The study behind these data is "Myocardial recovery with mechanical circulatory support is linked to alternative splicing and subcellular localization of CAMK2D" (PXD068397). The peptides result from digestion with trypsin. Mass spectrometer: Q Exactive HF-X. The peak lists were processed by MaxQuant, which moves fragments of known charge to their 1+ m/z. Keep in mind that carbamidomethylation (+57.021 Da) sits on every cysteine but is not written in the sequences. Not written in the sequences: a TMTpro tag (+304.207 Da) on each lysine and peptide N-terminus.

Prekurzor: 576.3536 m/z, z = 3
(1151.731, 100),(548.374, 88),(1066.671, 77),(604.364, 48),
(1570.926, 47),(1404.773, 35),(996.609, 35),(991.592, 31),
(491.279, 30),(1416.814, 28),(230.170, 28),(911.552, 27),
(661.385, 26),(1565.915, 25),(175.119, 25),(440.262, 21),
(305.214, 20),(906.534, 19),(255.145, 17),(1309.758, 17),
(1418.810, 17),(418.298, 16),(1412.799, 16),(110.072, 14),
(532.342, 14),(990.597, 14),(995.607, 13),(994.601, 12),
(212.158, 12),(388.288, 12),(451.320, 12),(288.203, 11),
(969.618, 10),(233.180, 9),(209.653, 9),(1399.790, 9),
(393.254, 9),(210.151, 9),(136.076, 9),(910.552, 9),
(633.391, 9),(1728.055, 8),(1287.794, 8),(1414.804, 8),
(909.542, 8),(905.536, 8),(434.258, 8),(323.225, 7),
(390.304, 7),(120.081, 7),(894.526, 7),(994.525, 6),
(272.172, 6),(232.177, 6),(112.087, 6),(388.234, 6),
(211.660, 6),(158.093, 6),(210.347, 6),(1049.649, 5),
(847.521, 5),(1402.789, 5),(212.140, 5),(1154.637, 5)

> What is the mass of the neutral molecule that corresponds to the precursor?
1726.039 Da, from (m/z − 1.00728) × 3.

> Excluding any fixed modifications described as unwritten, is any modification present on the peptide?
Modifications to report: none.

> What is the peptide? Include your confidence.
  INEPPKPAPR (high)

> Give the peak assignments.
mz,ion
175.119,y1
272.172,y2
440.262,y4
969.618,y6
1066.671,y7
1309.758,y9
418.298,b1
532.342,b2
661.385,b3
1287.794,b6
158.093,y1-NH3
255.145,y2-NH3
1049.649,y7-NH3
390.304,a1
633.391,a3
112.087,immonium R-NH3
305.214,cleaved tag

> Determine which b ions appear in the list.
b1, b2, b3 and b6.

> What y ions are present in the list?
y1, y2, y4, y6, y7 and y9.

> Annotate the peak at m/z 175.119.
The signal at m/z 175.119 corresponds to y1, namely the last residue (R), charge 1+.